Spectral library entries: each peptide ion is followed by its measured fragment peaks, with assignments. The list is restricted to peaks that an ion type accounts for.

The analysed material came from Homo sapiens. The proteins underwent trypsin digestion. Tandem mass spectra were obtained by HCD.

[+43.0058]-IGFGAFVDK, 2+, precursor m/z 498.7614
120.081 71 imm. F
129.102 100 a1
130.086 4 y1-17
147.113 10 y1
157.097 13 b1
177.102 5 internal-GF-28
191.117 2 internal-AF-28
205.097 5 internal-GF
214.118 8 b2
219.113 2 internal-AF
219.149 4 internal-FV-28
244.129 2 y2-18
247.144 2 internal-FV
262.119 12 internal-GFG
262.140 24 y2
276.134 18 internal-FGA
333.156 10 internal-GFGA
361.208 14 y3
362.171 4 internal-FVD
375.203 3 internal-GAFV
423.201 2 internal-FGAF
508.277 8 y4
579.315 3 y5
636.336 14 y6
783.405 3 y7
840.426 12 y8
Probability: 0.99

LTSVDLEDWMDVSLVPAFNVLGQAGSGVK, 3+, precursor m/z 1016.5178
215.139 4 b2
284.160 4 b3-18
316.165 6 internal-PAF
383.228 4 b4-18
430.208 10 internal-PAFN
447.257 6 y5
516.267 4 b5
518.294 8 y6
529.277 14 internal-PAFNV
548.181 4 internal-DWMD
611.337 4 b6-18
629.346 6 b6
646.353 4 y7
672.867 13 y14(2+)
703.374 30 y8
740.384 3 b7-18
758.400 5 b7
816.459 29 y9
873.420 6 b8
915.528 7 y10
1029.569 12 y11
1059.498 6 b9
1172.525 4 b10-18
1176.641 10 y12
1190.533 5 b10
1247.676 4 y13
1305.568 14 b11
1327.710 6 y14-17
1344.729 100 y14
1443.793 5 y15
1473.664 12 b13-18
Probability: 0.99

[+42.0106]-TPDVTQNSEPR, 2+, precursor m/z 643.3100
144.066 3 b1
175.119 5 y1
185.093 8 internal-PD-28
213.087 66 internal-PD
230.114 3 internal-TQ
272.172 54 y2
312.155 26 internal-PDV
356.144 4 b3
413.203 6 internal-PDVT
488.246 16 y4
562.774 5 y10-18(2+)
563.268 19 y10-17(2+)
571.776 100 y10(2+)
602.292 25 y5
730.349 21 y6
814.374 5 y7-17
831.396 76 y7
930.465 27 y8
1045.495 31 y9
1142.541 12 y10
Probability: 0.90